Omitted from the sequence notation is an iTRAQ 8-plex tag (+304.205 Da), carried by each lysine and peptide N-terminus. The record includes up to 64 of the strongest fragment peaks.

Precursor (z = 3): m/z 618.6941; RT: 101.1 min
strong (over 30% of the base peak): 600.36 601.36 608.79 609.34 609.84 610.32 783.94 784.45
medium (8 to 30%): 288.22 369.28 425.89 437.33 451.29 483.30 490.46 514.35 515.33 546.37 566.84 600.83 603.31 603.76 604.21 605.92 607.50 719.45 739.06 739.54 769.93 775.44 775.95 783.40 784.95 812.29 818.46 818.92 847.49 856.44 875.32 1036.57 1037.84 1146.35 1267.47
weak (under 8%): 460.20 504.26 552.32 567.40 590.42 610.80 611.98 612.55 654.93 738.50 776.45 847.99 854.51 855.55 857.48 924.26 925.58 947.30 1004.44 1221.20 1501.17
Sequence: KIESLEEEIR, very strong, 99%
Modifications: only the fixed ones | Monoisotopic mass: 1853.0720 Da | Error: -6.2 ppm | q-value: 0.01 | Source protein: Glial fibrillary acidic protein (GFAP, P14136) | Protein positions: 189-198 | Neutral mass: 1853.060 Da
Peaks accounted for: 783.94 [b8^2], 775.44 [b8-17^2 or b8-18^2], 288.22 [y2], 425.89 [b2^2], 490.46 [b3^2], 369.28 [b1^2], 719.45 [b7^2], 546.37 [y4], 875.32 [y7], 654.93 [b6^2], 1004.44 [y8], 590.42 [b5^2]

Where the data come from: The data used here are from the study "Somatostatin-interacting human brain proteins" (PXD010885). Species sampled: Homo sapiens. The protein sample was treated with trypsin for digestion. Precursors were fragmented using CID; instrument: Orbitrap Fusion ETD. Fragment tolerance: 0.5 m/z.